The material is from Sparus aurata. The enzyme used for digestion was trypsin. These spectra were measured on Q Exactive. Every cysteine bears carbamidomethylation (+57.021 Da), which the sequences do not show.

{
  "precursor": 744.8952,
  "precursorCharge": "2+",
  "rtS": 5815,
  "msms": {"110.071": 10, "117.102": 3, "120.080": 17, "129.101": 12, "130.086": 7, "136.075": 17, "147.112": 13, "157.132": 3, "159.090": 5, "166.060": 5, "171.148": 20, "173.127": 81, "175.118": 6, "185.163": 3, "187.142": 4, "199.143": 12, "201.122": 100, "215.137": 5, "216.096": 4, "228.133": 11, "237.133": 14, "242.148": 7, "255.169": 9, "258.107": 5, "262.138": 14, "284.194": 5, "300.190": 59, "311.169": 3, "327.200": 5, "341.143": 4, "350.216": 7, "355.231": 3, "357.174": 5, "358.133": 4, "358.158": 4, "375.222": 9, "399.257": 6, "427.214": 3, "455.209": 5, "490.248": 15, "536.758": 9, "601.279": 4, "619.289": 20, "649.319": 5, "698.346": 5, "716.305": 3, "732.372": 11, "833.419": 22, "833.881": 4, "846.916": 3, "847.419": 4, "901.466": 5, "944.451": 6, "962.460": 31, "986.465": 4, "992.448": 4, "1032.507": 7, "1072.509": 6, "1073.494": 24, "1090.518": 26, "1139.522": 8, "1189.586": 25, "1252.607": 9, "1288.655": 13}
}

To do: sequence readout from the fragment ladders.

For the precursor at m/z 744.8952 in charge state 2+, the neutral mass is 1487.776 Da.

Series: y; read from: C-terminus; start: water plus a proton (19.018):
y1 147.112: +128.094 = K
y2 262.138: +115.026 = D
y3 375.222: +113.084 = L/I
y4 490.248: +115.026 = D
y5 619.289: +129.041 = E
y6 732.372: +113.083 = L/I
y7 833.419: +101.047 = T
y8 962.460: +129.041 = E
y9 1090.518: +128.058 = Q
y10 1189.586: +99.068 = V
y11 1288.655: +99.069 = V
Delta mass, final y ion to intact peptide (MH+): 200.13 = a gap that could be L/I + S, or T + V

b ions read from the N-terminal end; the starting point is a proton (1.007):
b2 201.122: +200.115 = a gap that could be L/I + S, or T + V
b3 300.190: +99.068 = V
b4 399.257: +99.067 = V

Combined: <gap 200.115>VVQETLEDLDK. These steps give only the mass of each gap. Mass does not tell L from I, so L stands for either.

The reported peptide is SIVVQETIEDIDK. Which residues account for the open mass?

200.115 = SI (calculated 200.116)
The peptide's calculated mass is 1487.772 Da.

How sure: 99%
Peaks accounted for: 129.101: y1-18; 130.086: y1-17; 147.112: y1; 171.148: int. VV-28; 173.127: a2; 187.142: int. TI-28; 199.143: int. VV; 201.122: b2; 215.137: int. TI; 228.133: int. VQ; 258.107: int. QE; 262.138: y2; 300.190: b3; 327.200: int. VVQ; 357.174: int. VQE; 358.158: int. IED; 375.222: y3; 399.257: b4; 490.248: y4; 536.758: y9-18^2; 601.279: y5-18; 619.289: y5; 732.372: y6; 833.419: y7; 944.451: y8-18; 962.460: y8; 1072.509: y9-18; 1073.494: y9-17; 1090.518: y9; 1189.586: y10; 1288.655: y11